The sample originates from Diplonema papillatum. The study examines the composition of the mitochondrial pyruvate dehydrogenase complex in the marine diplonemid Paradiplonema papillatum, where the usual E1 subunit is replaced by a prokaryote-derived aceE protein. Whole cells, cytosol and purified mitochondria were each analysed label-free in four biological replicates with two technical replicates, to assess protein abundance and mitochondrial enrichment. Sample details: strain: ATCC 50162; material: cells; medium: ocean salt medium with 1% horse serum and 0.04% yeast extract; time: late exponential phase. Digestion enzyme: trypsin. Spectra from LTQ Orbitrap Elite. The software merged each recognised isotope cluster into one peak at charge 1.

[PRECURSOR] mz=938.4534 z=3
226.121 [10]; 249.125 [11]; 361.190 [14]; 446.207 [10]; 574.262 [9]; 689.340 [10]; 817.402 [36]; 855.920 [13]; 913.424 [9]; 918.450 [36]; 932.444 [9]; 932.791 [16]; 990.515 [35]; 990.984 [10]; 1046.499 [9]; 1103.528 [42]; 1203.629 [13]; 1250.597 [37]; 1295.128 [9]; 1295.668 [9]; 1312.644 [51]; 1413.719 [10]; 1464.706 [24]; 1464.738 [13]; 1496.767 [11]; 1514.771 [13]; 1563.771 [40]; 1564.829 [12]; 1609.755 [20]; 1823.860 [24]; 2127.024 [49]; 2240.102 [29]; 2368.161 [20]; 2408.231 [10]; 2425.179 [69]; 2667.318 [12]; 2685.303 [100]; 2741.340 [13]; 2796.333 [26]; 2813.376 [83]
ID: AGPYGQIFRPDN[Deamidated]FVFGQTGAGNNWAK
Assignment confidence: moderate
Not ruled out: n/a
Precursor neutral mass: 2812.338 Da
Peak identities: b3 (226.121); b5 (446.207); b6 (574.262); y6 (689.340); y8 (817.402); b15(2+) (855.920); y9 (918.450); prec-18(3+) (932.444); prec-17(3+) (932.791); b9 (990.515); y10 (1046.499); y11 (1103.528); y12 (1250.597); b13 (1464.706); b14 (1563.771); y17 (1823.860); y19 (2127.024); y20 (2240.102); y21 (2368.161); y22 (2425.179); y24 (2685.303); prec (2813.376)